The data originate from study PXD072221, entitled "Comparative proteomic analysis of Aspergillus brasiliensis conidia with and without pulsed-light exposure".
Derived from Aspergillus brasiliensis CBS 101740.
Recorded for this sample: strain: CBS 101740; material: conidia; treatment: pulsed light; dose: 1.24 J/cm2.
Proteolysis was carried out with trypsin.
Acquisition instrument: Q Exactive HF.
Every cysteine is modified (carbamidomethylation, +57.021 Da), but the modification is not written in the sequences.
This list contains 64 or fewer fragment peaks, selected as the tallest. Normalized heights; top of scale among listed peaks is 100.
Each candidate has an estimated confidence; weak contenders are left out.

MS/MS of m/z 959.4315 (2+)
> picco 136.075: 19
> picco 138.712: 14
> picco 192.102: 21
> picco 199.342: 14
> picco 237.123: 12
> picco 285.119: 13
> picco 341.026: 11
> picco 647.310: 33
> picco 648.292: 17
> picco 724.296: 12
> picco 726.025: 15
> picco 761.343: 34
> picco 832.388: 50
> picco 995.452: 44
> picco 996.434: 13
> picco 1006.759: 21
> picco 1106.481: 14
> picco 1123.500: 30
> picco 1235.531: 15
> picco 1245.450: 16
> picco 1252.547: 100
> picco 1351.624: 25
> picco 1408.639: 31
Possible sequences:
- YTSGTGVEQYANGTGQER	good
Mods: none; Chemical formula: C79H120N24O32; Calculated monoisotopic mass: 1916.8500 Da; Error: -0.8 ppm; Share of listed intensity explained: 74%; Backbone bonds with an ion: 8 of 17; Protein match: Sphingolipid long chain base-responsive protein LSP1 (ASPBRDRAFT_25232, A0A1L9V0Y8); Protein's organism: Aspergillus brasiliensis; Measured neutral mass: 1916.848 Da
Explained peaks:
- imm(Y), 136.075
- a2, 237.123
- y6, 647.310
- b7-H2O, 648.292
- y7, 761.343
- y8, 832.388
- y9, 995.452
- y10-NH3, 1106.481
- y10, 1123.500
- y11-NH3, 1235.531
- y11, 1252.547
- y12, 1351.624
- y13, 1408.639